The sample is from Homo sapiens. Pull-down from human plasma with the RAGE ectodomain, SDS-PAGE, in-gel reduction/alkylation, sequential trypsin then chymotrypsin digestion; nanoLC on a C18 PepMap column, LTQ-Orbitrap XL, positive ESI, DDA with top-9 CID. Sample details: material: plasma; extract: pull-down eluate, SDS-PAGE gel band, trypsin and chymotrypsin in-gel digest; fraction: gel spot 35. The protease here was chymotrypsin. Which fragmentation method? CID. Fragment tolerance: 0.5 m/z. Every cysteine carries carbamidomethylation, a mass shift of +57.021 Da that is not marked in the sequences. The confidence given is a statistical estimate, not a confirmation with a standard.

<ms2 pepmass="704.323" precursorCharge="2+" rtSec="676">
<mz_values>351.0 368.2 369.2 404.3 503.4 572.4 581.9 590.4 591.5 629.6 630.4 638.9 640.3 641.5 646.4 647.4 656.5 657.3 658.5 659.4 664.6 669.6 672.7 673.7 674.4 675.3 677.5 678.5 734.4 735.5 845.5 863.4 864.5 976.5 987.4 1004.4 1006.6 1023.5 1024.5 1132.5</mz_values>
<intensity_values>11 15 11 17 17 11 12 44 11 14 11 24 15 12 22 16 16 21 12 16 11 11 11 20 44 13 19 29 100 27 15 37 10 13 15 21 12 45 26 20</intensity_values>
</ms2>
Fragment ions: 404.3 y3+ +QTR; 503.4 y4+ +V; 590.4 y5+ +S; 677.5 y6+ +S; 734.4 y7+ +G; 863.4 y8+ +E; 1023.5 y9+ +C; 674.4 b5+; 1004.4 b9+; 1132.5 b10+ +Q; 659.4 y6-H2O+; 845.5 y8-H2O+; 368.2 b3-NH3+; 657.3 b5-NH3+; 987.4 b9-NH3+; 976.5 a9+; 591.5 y5+ iso1; 658.5 b5-NH3+ iso1; 675.3 b5+ iso1; 735.5 y7+ iso1; 864.5 y8+ iso1; 1024.5 y9+ iso1
Proposed peptides:
1. NNRCEGSSVQTR (confidence 99%)
Molecular formula: C52H90N22O22S | Calculated mass: 1406.6321 Da | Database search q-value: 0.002 | Taxon: Homo sapiens | Peptide ends: one end was not made by the enzyme